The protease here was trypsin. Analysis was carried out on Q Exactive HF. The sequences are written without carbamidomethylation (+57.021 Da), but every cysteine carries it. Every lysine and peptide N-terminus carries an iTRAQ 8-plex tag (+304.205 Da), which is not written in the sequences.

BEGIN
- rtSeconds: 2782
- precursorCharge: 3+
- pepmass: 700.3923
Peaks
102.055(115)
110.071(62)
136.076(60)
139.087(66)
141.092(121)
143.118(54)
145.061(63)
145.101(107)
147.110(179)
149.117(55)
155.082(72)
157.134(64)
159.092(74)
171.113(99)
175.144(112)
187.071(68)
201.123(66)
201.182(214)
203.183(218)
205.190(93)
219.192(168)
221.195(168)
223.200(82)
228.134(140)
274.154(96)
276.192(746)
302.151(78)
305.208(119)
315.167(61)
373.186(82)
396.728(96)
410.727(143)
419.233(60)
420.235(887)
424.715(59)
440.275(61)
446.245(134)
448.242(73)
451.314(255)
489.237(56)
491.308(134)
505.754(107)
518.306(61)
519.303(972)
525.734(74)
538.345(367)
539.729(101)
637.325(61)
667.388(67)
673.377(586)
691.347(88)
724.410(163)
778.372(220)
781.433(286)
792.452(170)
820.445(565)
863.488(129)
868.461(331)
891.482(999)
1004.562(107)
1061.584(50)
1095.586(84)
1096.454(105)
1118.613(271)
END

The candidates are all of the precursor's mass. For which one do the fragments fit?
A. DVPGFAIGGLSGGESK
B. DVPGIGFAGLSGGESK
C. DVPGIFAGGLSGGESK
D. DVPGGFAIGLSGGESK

Answer: A
Matched b and y ions per candidate: 15 for A, 11 for B, 13 for C and 11 for D.

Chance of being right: 0.99
Fragment annotation:
* 891.48 = b6
* 519.30 = b2
* 420.24 = b1
* 673.38 = b4
* 820.45 = b5
* 538.35 = y2
* 868.46 = y6
* 781.43 = y5
* 1118.61 = b9
* 451.31 = y1
* 792.45 = a5
* 724.41 = y4
* 228.13 = internal IGG
* 491.31 = a2
* 863.49 = a6
* 305.21 = whole tag
* 102.06 = Imm-E
* 1004.56 = b7
* 171.11 = internal IG
* 1095.59 = y9
* 373.19 = internal PGFA
* 155.08 = internal PG
* 187.07 = internal GE
* 667.39 = y3
* 201.12 = internal LS
* 145.06 = internal SG
* 143.12 = internal IG-CO
* 1061.58 = b8